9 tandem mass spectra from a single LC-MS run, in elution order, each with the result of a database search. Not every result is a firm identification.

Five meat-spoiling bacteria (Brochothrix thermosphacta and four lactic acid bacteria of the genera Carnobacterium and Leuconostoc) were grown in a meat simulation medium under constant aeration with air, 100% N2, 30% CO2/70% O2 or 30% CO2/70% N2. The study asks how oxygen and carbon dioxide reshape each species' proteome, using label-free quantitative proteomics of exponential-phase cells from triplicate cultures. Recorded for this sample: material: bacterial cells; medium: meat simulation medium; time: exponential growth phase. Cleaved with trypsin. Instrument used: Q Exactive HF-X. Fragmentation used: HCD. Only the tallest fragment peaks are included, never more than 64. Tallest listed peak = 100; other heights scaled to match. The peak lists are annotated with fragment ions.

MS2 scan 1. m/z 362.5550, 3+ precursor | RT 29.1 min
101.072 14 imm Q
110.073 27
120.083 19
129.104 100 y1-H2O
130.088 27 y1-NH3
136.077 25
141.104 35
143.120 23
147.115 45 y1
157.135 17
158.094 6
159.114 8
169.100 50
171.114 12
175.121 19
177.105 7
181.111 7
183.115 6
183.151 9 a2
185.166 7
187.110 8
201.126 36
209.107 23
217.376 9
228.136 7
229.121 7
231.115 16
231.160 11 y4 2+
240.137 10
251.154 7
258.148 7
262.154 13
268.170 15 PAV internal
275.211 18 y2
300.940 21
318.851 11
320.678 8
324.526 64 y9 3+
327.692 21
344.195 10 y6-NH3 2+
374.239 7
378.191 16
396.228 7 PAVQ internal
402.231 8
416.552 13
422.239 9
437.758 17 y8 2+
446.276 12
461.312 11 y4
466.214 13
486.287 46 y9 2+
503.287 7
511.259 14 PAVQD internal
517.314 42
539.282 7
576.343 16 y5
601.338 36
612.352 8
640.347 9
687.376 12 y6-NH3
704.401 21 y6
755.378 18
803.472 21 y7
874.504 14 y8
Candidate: IPAVQDSVKK via the M+1 peak, near certain, 99%
Modifications: none | Elemental formula: C48H85N13O15 | Theoretical neutral mass: 1083.6288 Da | Measured neutral mass: 1084.643 Da (M+1 peak)

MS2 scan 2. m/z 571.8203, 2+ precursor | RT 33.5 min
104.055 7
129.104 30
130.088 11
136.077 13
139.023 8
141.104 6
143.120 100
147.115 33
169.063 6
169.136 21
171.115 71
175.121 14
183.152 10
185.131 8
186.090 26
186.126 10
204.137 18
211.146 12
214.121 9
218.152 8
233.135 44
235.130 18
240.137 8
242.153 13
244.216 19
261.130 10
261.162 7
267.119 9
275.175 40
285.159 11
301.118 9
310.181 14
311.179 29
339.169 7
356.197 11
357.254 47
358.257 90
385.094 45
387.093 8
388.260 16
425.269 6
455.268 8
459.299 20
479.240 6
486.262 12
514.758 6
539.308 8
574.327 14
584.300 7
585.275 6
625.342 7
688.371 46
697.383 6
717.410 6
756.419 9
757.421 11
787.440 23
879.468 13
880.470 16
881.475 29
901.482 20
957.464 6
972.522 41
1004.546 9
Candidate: no confident match
Measured neutral mass: 1141.626 Da

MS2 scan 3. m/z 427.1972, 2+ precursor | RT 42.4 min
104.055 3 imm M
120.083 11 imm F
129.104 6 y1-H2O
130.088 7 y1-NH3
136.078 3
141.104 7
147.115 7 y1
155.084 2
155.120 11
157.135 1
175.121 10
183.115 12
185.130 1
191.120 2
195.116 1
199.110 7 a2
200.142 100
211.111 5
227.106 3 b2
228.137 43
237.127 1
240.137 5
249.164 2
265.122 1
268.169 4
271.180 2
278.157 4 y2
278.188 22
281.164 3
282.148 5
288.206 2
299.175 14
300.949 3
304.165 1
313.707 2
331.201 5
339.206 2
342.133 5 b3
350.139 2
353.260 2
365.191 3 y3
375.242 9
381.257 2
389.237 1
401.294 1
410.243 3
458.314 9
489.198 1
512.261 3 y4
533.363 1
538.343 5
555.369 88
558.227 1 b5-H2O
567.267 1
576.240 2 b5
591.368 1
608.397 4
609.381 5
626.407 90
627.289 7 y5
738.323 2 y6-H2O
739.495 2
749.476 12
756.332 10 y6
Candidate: PEDFSMK, very likely, 90%
Modifications: none | Elemental formula: C37H56N8O13S | Theoretical neutral mass: 852.3688 Da | Measured neutral mass: 852.380 Da | Peptide ends: one end was not made by the enzyme

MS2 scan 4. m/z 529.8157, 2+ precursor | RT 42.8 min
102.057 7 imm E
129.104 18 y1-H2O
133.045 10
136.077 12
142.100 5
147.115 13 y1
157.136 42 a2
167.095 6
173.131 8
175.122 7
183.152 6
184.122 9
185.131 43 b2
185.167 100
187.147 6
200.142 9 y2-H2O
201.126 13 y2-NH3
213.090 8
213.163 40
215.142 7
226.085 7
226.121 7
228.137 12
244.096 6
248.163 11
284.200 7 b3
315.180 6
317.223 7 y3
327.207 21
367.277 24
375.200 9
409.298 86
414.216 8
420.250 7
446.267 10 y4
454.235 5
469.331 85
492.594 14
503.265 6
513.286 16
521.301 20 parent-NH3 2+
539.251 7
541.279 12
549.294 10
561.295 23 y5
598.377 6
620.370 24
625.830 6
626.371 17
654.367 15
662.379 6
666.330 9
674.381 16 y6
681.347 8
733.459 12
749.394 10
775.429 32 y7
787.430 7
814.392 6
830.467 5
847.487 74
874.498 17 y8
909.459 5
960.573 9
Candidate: ALVTIN(+0.98)EVAK, near certain, 99%
Modifications: deamidation on N6 | Elemental formula: C47H83N11O16 | Theoretical neutral mass: 1057.6019 Da | Measured neutral mass: 1057.617 Da

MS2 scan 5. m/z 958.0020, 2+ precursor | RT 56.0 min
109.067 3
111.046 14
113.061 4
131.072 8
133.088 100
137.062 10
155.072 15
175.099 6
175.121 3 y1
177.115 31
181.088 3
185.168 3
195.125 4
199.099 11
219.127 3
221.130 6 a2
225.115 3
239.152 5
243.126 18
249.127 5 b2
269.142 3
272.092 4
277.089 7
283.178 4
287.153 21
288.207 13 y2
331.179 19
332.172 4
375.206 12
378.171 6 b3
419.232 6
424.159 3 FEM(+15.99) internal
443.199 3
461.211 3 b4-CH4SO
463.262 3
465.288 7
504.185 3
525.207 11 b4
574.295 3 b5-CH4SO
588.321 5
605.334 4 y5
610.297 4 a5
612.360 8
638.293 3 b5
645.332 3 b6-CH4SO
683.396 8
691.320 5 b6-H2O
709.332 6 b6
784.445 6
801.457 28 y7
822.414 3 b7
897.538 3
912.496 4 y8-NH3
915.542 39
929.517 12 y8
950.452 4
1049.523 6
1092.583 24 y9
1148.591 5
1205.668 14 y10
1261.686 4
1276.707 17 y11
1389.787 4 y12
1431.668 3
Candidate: TFEM(+15.99)IALYQPVTTDLR via the M+1 peak, near certain, 99%
Modifications: oxidation on M4 | Elemental formula: C86H136N20O27S | Theoretical neutral mass: 1912.9605 Da | Measured neutral mass: 1913.989 Da (M+1 peak)

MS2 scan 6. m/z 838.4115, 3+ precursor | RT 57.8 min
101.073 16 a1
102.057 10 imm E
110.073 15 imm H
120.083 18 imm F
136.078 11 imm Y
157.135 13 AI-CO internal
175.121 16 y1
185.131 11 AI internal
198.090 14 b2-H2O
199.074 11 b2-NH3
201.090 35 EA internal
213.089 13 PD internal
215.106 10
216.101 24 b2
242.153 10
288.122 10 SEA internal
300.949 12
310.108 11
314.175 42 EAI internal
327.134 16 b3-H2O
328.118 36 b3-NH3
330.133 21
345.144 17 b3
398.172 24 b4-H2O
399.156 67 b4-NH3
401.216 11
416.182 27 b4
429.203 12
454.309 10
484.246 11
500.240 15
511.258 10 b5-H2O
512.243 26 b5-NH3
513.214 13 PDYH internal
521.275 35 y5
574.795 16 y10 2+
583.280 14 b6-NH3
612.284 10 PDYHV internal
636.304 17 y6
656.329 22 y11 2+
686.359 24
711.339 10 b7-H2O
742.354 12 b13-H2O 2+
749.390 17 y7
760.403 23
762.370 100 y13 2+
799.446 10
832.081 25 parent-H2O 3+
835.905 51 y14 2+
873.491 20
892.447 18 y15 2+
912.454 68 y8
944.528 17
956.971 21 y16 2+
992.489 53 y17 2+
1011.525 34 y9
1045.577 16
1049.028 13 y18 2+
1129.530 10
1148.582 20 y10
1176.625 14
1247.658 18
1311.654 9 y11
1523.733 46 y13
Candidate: QSEAIAELFPDYHVYLDSSTAR via the M+1 peak, near certain, 99%
Modifications: none | Elemental formula: C112H166N28O38 | Theoretical neutral mass: 2511.1918 Da | Measured neutral mass: 2512.213 Da (M+1 peak)

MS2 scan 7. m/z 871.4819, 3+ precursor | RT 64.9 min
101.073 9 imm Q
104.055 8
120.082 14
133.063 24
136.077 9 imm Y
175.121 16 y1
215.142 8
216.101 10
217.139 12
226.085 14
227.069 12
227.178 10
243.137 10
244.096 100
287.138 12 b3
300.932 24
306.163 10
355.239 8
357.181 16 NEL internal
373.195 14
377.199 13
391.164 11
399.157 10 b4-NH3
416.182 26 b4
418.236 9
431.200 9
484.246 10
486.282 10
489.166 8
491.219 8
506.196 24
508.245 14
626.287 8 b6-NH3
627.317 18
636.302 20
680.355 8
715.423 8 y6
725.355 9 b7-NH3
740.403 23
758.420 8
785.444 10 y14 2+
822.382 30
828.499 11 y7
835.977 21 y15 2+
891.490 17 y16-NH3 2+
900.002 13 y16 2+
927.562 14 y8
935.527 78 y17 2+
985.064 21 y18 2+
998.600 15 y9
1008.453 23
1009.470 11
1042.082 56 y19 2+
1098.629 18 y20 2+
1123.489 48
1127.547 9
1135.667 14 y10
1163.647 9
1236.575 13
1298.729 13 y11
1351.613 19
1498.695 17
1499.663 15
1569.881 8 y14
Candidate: ATNELNVAQTGTLYHAVLEAVLQR via the M+1 peak, near certain, 99%
Modifications: none | Elemental formula: C114H187N33O37 | Theoretical neutral mass: 2610.3766 Da | Measured neutral mass: 2611.424 Da (M+1 peak)

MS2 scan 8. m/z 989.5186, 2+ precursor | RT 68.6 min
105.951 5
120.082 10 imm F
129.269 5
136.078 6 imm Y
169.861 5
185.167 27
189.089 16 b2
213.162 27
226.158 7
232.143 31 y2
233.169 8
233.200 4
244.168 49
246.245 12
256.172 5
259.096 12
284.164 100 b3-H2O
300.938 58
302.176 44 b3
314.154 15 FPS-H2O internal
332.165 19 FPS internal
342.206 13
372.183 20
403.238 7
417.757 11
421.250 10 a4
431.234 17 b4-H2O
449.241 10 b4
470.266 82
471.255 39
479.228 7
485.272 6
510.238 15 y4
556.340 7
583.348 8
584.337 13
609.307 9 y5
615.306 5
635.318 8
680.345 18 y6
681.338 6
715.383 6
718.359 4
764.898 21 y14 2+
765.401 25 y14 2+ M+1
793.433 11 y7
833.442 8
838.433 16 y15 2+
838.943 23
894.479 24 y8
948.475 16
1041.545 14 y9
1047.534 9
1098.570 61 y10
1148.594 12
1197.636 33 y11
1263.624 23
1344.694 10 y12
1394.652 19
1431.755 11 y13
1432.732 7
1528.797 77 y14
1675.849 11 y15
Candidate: STIFPSFVGFTIAVYDGR via the M+1 peak, near certain, 99%
Modifications: none | Elemental formula: C94H137N21O26 | Theoretical neutral mass: 1976.0044 Da | Measured neutral mass: 1977.023 Da (M+1 peak)

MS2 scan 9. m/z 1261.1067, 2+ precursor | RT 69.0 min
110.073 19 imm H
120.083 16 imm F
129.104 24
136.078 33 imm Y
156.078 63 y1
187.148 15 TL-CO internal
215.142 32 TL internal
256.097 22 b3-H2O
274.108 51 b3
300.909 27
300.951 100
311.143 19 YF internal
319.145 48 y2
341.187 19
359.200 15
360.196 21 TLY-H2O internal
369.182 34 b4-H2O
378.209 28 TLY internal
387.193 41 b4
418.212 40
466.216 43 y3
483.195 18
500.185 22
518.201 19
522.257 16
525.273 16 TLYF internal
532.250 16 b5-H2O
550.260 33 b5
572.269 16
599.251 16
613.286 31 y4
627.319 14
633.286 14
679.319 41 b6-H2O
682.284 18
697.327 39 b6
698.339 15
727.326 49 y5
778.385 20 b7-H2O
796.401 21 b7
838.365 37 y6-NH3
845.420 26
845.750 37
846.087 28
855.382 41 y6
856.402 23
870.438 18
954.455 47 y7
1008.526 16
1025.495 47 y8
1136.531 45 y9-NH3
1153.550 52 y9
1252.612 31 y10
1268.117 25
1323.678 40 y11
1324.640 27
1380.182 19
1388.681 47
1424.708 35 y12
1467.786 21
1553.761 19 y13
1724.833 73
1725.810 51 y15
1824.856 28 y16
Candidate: GDTLYFVGN(+0.98)ETAVQAVQNFFYH, very likely, 85%; alternatively GDTLYFVGNETAVQAVQNFFYH via the M+1 peak, long shot, 5%
Modifications: deamidation on N9 | Elemental formula: C117H161N27O36 | Theoretical neutral mass: 2520.1598 Da | Measured neutral mass: 2520.199 Da